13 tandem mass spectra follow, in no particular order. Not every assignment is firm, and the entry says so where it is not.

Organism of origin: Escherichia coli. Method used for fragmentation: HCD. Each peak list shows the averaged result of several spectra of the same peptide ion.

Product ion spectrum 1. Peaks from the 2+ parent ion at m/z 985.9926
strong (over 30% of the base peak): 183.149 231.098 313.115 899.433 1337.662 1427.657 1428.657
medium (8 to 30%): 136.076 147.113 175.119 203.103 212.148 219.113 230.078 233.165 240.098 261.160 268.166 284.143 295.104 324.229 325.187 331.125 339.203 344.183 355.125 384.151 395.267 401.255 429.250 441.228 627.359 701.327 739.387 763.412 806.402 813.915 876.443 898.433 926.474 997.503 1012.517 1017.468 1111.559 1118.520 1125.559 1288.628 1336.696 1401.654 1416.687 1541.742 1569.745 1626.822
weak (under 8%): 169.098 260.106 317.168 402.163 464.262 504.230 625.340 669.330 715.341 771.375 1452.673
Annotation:
147.113	y1 +K
625.340	y5
898.433	y8 +SGE
997.503	y9 +V
231.098	b2 +TE
344.183	b3 +L
926.474	y17-H2O^2
203.103	a2
136.076	Imm-Y
Proposed sequence: TELPIGAYQ(deam)VSGEYAMIK
Probability: 0.90
Monoisotopic mass: 1969.9707 Da
Intensity explained: 13%
Bond coverage: 6 of 17
Stretches of unproven order: T1-E2, P4-Q9, S11-E13, Y14-I17

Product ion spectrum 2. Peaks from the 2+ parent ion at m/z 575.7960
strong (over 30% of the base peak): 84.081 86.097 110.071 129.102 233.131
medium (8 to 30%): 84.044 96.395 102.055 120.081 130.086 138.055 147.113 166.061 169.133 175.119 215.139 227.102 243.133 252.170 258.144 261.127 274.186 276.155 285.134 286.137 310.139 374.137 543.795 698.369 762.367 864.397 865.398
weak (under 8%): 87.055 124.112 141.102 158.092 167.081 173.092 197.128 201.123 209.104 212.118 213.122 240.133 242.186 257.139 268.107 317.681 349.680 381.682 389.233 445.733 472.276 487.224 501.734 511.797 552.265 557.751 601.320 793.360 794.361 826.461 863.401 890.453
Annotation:
147.113	y1 +K
276.155	y2 +E
890.453	y7
445.733	y7^2
261.127	b2 +M(ox)L
389.233	b3 +K
762.367	b6 +PEM(ox)
381.682	b6^2
129.102	y1-H2O
130.086	y1-NH3
258.144	y2-H2O
472.276	y4-CH4SO
601.320	y5-CH4SO
698.369	y6-CH4SO
826.461	y7-CH4SO
197.128	b2-CH4SO
233.131	a2
543.795	precursor-CH4SO^2
374.137	int PEM(ox)
487.224	int PEM(ox)I
84.044	Imm-E-H2O
84.081	Imm-K-NH3
86.097	Imm-L/I
102.055	Imm-E
Proposed sequence: M(ox)LKPEM(ox)IEK
Probability: 0.99
Monoisotopic mass: 1149.5774 Da
Intensity explained: 57%
Bond coverage: 5 of 8
Stretches of unproven order: M1-L2, P4-M6

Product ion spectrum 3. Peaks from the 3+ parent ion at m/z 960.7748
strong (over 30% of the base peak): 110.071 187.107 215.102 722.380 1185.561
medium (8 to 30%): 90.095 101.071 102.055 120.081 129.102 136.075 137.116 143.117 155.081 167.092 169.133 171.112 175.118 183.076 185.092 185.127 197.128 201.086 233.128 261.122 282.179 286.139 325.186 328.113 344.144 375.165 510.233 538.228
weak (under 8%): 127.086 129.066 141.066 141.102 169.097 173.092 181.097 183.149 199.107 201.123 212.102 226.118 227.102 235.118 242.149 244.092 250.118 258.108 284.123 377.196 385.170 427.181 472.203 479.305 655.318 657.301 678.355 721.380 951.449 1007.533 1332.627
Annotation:
185.127	y1 +R(+10)
282.179	y2 +P
722.380	y6
951.449	y8 +ND
1185.561	y10 +PH
1332.627	y11 +F
215.102	b2 +DV
344.144	b3 +E
472.203	b5 +AG
187.107	a2
129.066	int AG
143.117	int GL-CO
169.133	int VP-CO
171.112	int GL
173.092	int EA-CO
181.097	int TP-H2O
183.076	int EA-H2O
197.128	int VP
199.107	int TP
201.086	int EA
226.118	int PQ
233.128	int PY-CO
235.118	int PH
242.149	int AGL
258.108	int EAG
261.122	int PY
286.139	int GLD
328.113	int DPD
375.165	int PYN
427.181	int DPDV
538.228	int PYNY
101.071	Imm-Q
102.055	Imm-E
110.071	Imm-H
120.081	Imm-F
136.075	Imm-Y
Proposed sequence: DVEAGLDPDVPYNYFPHNDPQNTPR(+10)
Probability: 0.90
Monoisotopic mass: 2879.3026 Da
Intensity explained: 74%
Bond coverage: 9 of 24
Stretches of unproven order: D1-V2, A4-G5, L6-Y14, P16-H17, N18-D19, P20-T23

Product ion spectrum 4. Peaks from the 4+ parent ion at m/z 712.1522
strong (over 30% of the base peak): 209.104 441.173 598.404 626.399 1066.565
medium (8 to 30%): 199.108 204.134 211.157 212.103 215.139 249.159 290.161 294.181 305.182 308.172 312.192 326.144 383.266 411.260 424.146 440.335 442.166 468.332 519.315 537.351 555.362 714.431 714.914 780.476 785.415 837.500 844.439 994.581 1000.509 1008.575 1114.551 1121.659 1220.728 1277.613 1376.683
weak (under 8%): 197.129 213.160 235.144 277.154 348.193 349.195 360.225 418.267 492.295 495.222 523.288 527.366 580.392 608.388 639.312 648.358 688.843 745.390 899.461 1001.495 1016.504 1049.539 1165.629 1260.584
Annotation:
204.134	y2 +GK
360.225	y4 +GV
523.288	y5 +Y
1008.575	y10
1121.659	y11 +I
1220.728	y12 +V
714.914	y14^2 +HA
Proposed sequence: MARIAGINIPDHKHAVIALTSIYGVGK
Probability: 0.90
Monoisotopic mass: 2844.5796 Da
Intensity explained: 9%
Bond coverage: 7 of 26
Stretches of unproven order: M1-K13, H14-A15, A18-I22, G24-V25, G26-K27

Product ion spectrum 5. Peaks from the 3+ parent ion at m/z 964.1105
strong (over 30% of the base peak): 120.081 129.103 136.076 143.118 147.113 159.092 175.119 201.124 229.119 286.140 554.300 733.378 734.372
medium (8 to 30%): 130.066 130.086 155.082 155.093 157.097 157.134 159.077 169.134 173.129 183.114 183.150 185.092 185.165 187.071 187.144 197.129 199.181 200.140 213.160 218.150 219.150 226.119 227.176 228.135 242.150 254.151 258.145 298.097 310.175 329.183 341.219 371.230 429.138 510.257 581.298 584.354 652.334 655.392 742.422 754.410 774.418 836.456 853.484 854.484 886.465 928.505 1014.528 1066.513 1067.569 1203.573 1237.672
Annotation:
147.113	y1 +K
218.150	y2 +A
510.257	y4 +YE
581.298	y5 +A
652.334	y6 +A
836.456	y8 +AI
1066.513	y10 +DD
1203.573	y11 +H
298.097	b2 +HC(cam)
429.138	b3 +M
129.103	y1-H2O
130.086	y1-NH3
200.140	y2-H2O
201.124	y2-NH3
329.183	y3-H2O
258.145	int SIG
286.140	int GLD
371.230	int SIGL
136.076	Imm-Y
Proposed sequence: HC(cam)MM(ox)NGLDSIGLTLQHDDAIAAYEAK
Probability: 0.80
Next best: HC(cam)M(ox)MNGLDSIGLTLQHDDAIAAYEAK (0.10)
Same sequence; the site is what is uncertain.

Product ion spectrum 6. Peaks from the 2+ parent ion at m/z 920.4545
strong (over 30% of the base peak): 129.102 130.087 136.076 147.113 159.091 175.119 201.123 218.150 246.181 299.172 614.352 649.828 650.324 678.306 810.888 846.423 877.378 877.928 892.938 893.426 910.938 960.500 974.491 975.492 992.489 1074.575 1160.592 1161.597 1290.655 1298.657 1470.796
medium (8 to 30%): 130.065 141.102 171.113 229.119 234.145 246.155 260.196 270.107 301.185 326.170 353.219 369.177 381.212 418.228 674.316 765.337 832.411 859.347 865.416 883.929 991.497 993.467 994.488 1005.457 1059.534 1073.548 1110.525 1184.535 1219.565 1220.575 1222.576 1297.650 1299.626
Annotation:
175.119	y1 +R
246.155	y2 +A
846.423	y8
974.491	y9 +Q
1073.548	y10 +V
1160.592	y11 +S
1297.650	y12 +H
994.488	b9
381.212	b4-NH3
Proposed sequence: QVGLC(ac)HSVQGTAEELAR
Probability: 0.90
Monoisotopic mass: 1838.8945 Da
Intensity explained: 14%
Bond coverage: 7 of 16
Stretches of unproven order: Q1-C5, G10-L15

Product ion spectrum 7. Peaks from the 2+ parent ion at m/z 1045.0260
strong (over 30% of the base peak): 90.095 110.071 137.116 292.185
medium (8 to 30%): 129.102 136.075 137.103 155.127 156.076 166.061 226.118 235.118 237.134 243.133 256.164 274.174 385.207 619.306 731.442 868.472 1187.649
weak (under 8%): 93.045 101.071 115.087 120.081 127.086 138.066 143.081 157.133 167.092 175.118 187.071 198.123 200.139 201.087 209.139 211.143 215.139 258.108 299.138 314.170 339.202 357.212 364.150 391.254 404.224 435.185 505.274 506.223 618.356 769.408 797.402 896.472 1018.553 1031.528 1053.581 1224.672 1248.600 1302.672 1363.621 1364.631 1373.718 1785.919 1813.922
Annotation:
143.081	b2 +AA
256.164	b3 +I
385.207	b4 +E
619.306	b6 +YA
115.087	a2
357.212	a4
314.170	int AIE
364.150	int EYA
110.071	Imm-H
136.075	Imm-Y
Proposed sequence: AAIEYAIAN(deam)DR(cit)DSVTLVHK(deam)
Probability: 0.60
Next best: SEFAENDAYVHATPLIRR (0.10)
Another sequence also explains some of the peaks.

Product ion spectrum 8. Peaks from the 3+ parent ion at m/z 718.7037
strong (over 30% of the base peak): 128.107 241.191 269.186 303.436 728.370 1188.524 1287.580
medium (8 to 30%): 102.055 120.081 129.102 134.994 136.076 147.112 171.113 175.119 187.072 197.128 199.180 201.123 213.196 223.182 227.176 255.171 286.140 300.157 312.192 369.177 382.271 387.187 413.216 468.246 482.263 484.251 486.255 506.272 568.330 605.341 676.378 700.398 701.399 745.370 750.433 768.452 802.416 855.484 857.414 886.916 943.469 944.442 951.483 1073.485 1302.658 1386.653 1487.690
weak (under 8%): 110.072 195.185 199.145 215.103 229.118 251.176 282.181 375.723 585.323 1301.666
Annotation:
147.112	y1 +K
413.216	y3 +HE
484.251	y4 +A
728.370	y6 +PF
857.414	y7 +E
944.442	y8 +S
1073.485	y9 +E
1188.524	y10 +D
1287.580	y11 +V
1386.653	y12 +V
1487.690	y13 +T
886.916	y16^2 +GEV
943.469	y17^2 +I
269.186	b2 +(ac)-IL
382.271	b3 +I
568.330	b5 +GE
768.452	b7 +VT
129.102	y1-H2O
251.176	b2-H2O
750.433	b7-H2O
128.107	a1
241.191	a2
171.113	int IG
187.072	int GE
199.145	int VV
199.180	int LI-CO
201.123	int VT
215.103	int VD
227.176	int LI
229.118	int EV
286.140	int GEV
300.157	int IGE
387.187	int GEVT
102.055	Imm-E
110.072	Imm-H
120.081	Imm-F
Proposed sequence: (ac)-ILIGEVTVVDESEPFAHEK
Probability: 0.99
Monoisotopic mass: 2153.0892 Da
Intensity explained: 69%
Bond coverage: 14 of 18
Stretches of unproven order: I1-L2, G4-E5, P14-F15, H17-E18

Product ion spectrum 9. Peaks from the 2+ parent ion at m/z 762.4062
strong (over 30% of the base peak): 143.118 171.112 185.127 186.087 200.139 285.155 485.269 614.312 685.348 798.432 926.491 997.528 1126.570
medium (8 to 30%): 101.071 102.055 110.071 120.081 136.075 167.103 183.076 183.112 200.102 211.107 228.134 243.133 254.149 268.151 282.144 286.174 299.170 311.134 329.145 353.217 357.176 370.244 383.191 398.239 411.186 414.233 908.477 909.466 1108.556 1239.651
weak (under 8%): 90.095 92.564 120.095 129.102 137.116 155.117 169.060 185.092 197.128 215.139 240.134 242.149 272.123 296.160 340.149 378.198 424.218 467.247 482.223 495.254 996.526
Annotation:
185.127	y1 +R(+10)
286.174	y2 +T
414.233	y3 +Q
485.269	y4 +A
614.312	y5 +E
685.348	y6 +A
798.432	y7 +L
926.491	y8 +Q
997.528	y9 +A
1126.570	y10 +E
1239.651	y11 +L
171.112	b2 +VA
285.155	b3 +N
398.239	b4 +L
908.477	y8-H2O
909.466	y8-NH3
1108.556	y10-H2O
143.118	a2
370.244	a4
186.087	int AN
200.102	int AQ
200.139	int NL-CO
215.139	int LE-CO
228.134	int NL
242.149	int QL
243.133	int LE
272.123	int AEA
299.170	int ANL
311.134	int EAQ-H2O
329.145	int EAQ
357.176	int NLE
101.071	Imm-Q
102.055	Imm-E
Proposed sequence: VANLEAQLAEAQTR(+10)
Probability: 0.99
Monoisotopic mass: 1522.7979 Da
Intensity explained: 79%
Bond coverage: 12 of 13
Stretches of unproven order: V1-A2

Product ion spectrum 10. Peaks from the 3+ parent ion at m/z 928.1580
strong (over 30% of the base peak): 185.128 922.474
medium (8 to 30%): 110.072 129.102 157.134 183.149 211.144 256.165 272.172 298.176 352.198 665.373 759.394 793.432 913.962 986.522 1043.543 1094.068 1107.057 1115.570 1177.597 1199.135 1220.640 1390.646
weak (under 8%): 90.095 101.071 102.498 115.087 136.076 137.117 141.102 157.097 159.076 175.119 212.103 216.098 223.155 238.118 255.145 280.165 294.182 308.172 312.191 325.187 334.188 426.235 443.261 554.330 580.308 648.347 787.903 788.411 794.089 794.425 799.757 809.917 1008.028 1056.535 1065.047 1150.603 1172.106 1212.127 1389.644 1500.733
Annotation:
175.119	y1 +R
272.172	y2 +P
665.373	y6
793.432	y7 +Q
922.474	y8 +E
1177.597	y11 +PAS
759.394	y14^2 +PSR
809.917	y15^2 +T
986.522	y18^2 +KPQ
1043.543	y19^2 +N
1115.570	y20^2 +T(carb)
1172.106	y21^2 +L
1220.640	y22^2 +P
185.128	b2 +LA
256.165	b3 +A
255.145	y2-NH3
648.347	y6-NH3
913.962	y17-NH3^2
1107.057	y20-NH3^2
1212.127	y22-NH3^2
325.187	b4-H2O
157.134	a2
159.076	int AS
183.149	int PL-CO
211.144	int PL
280.165	int SPL-H2O
298.176	int SPL
101.071	Imm-Q
794.425	y7 isotope
Proposed sequence: LAASPLT(carb)NKPQTPSRPASEQPPAQPR
Probability: 0.99
Monoisotopic mass: 2781.4522 Da
Intensity explained: 63%
Bond coverage: 15 of 25
Stretches of unproven order: L1-A2, K9-Q11, P13-R15, P16-S18, P21-Q24

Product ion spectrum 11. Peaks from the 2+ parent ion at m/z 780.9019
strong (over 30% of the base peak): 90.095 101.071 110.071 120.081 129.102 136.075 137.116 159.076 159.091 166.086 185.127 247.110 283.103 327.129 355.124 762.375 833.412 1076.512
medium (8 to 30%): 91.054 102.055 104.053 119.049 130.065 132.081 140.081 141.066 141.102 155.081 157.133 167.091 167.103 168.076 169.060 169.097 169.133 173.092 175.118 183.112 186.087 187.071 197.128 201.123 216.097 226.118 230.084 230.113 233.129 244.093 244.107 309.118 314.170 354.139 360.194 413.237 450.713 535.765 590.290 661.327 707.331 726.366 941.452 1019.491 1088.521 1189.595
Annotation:
185.127	y1 +R(+10)
314.170	y2 +E
413.237	y3 +V
726.366	y6 +PTD
941.452	y8 +TN
1088.521	y9 +F
247.110	b2 +VM(ox)
360.194	b3 +L
535.765	y9-H2O^2
183.112	b2-CH4SO
102.055	Imm-E
104.053	Imm-M
120.081	Imm-F
Proposed sequence: VM(ox)LLFTNPTDVER(+10)
Probability: 0.99
Monoisotopic mass: 1559.7893 Da
Intensity explained: 19%
Bond coverage: 8 of 12
Stretches of unproven order: V1-M2, T6-N7, P8-D10

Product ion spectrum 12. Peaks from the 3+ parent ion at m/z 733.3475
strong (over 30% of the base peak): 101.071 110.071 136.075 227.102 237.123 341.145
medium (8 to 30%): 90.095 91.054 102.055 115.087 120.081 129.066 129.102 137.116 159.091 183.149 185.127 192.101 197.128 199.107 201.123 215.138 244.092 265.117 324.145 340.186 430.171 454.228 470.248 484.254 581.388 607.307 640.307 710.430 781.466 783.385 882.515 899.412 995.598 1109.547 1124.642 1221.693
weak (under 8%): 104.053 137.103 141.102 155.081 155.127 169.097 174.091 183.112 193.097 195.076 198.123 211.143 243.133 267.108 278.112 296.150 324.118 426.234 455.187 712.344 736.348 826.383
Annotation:
155.127	y1 +K(+8)
470.248	y3 +WE
607.307	y4 +H
736.348	y5 +E
899.412	y6 +Y
1109.547	y8 +PL
265.117	b2 +TY
137.116	y1-H2O
237.123	a2
341.145	int PQD
430.171	int YEH
454.228	int PQDI
455.187	int NPQD
640.307	int PLYEH
826.383	int PLYEHW
101.071	Imm-Q
102.055	Imm-E
110.071	Imm-H
136.075	Imm-Y
159.091	Imm-W
Proposed sequence: TYNPQDIEQPLYEHWEK(+8)
Probability: 0.90
Monoisotopic mass: 2197.0207 Da
Intensity explained: 46%
Bond coverage: 7 of 16
Stretches of unproven order: T1-Y2, N3-Q9, P10-L11, W15-E16

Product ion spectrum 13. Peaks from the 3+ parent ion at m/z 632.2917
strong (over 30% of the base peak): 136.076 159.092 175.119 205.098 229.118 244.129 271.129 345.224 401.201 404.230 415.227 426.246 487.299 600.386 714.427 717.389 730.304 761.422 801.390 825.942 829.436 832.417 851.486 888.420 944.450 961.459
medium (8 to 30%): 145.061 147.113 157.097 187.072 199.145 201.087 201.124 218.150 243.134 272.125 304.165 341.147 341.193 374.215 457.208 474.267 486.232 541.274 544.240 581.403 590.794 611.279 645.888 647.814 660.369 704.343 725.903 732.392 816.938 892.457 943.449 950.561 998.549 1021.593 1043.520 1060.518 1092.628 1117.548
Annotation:
147.113	y1 +K
341.193	y3 +HG
541.274	y5 +AE
704.343	y6 +Y
801.390	y7 +P
401.201	y7^2
888.420	y8 +S
272.125	b2 +(pam)-AE
244.129	a2
136.076	Imm-Y
159.092	Imm-W
Proposed sequence: (pam)-AEWSGEYISPYAEHGK
Probability: 0.90
Monoisotopic mass: 1893.8533 Da
Intensity explained: 19%
Bond coverage: 7 of 15
Stretches of unproven order: A1-E2, W3-I8, A12-E13, H14-G15